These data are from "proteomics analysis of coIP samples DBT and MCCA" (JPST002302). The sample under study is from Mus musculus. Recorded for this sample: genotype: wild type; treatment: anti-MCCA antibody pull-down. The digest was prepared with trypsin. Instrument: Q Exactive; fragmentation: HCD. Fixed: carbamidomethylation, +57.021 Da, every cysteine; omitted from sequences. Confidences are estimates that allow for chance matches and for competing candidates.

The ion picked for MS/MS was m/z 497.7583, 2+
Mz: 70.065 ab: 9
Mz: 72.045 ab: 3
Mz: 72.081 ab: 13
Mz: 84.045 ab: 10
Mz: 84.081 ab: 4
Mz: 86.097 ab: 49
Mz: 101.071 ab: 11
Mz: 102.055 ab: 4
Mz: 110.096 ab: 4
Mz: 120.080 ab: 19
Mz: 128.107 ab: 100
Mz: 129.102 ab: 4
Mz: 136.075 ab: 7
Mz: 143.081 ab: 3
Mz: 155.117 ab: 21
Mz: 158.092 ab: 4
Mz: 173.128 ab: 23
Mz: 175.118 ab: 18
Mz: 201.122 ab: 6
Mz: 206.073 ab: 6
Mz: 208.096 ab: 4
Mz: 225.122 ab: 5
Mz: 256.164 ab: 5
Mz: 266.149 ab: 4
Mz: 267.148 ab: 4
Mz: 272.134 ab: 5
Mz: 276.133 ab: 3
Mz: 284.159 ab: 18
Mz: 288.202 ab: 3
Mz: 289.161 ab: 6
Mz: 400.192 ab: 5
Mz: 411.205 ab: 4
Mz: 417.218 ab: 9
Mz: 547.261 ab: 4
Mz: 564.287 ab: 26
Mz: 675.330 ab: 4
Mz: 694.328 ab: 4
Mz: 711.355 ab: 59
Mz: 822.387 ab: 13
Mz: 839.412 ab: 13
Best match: (+42.01)-LQFFQNR
Chance of being right: 85%
Elemental formula: C46H67N13O12 | Calculated mass: 993.5032 Da | Share of listed intensity explained: 74% | Precursor neutral mass: 993.502 Da | Order not fixed by the main ion series: none
Explained peaks: {"Imm-Q-NH3": 84.05, "Imm-L/I": 86.10, "Imm-Q": 101.07, "Imm-F": 120.08, "a1": 128.11, "y1-NH3": 158.09, "y1": 175.12, "a2": 256.16, "b2-H2O": 266.15, "y2-NH3": 272.13, "internal-QF": 276.13, "b2": 284.16, "y2": 289.16, "y3-NH3": 400.19, "y3": 417.22, "y4-NH3": 547.26, "y4": 564.29, "y5-NH3": 694.33, "y5": 711.36, "y6-NH3": 822.39, "y6": 839.41}